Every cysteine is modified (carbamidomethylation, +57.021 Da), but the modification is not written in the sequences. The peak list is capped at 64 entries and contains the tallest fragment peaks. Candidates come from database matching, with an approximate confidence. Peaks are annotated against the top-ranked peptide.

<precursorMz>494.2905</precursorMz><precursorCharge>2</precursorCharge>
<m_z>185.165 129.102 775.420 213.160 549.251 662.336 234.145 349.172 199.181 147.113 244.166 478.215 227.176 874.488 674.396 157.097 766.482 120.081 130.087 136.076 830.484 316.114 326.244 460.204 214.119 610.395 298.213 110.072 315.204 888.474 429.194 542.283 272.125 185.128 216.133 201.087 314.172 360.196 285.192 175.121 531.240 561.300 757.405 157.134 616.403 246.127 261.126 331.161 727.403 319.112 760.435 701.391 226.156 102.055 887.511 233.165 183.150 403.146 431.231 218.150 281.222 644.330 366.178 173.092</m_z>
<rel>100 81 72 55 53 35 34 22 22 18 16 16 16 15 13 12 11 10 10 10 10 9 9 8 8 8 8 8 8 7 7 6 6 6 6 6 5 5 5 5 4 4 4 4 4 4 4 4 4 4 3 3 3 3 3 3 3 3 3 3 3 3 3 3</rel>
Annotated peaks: y1 147.113 | y2 234.145 | y3 349.172 | y4 478.215 | y5 549.251 | y6 662.336 | y7 775.420 | y8 874.488 | b2 213.160 | b3 326.244 | y1-H2O 129.102 | y1-NH3 130.087 | y2-H2O 216.133 | y3-H2O 331.161 | y4-H2O 460.204 | y5-H2O 531.240 | y6-H2O 644.330 | y7-H2O 757.405 | a2 185.165 | internal-LA-CO 157.134 | internal-AE-CO 173.092 | internal-LA 185.128 | internal-LL-CO 199.181 | internal-AE 201.087 | internal-LL 227.176 | internal-LLA 298.213 | internal-LAE 314.172 | internal-AED 316.114 | internal-AEDS 403.146 | imm. E 102.055
Assignment: IVLLAEDSK - confident, 99%
Mods: none
Chemical formula: C44H78N10O15
Calculated monoisotopic mass: 986.5648 Da
Error: +1.7 ppm
Intensity explained: 75%
Backbone bonds with an ion: 8 of 8
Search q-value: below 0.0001
Observed mass: 986.566 Da
Stretches of unproven order: none

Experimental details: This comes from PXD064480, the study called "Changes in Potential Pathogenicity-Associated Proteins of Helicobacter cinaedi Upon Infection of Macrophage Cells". The sample analysed here came from Helicobacter cinaedi CCUG 18818 = ATCC BAA-847. Cleaved with trypsin. The experiment used Q Exactive HF as its mass spectrometer.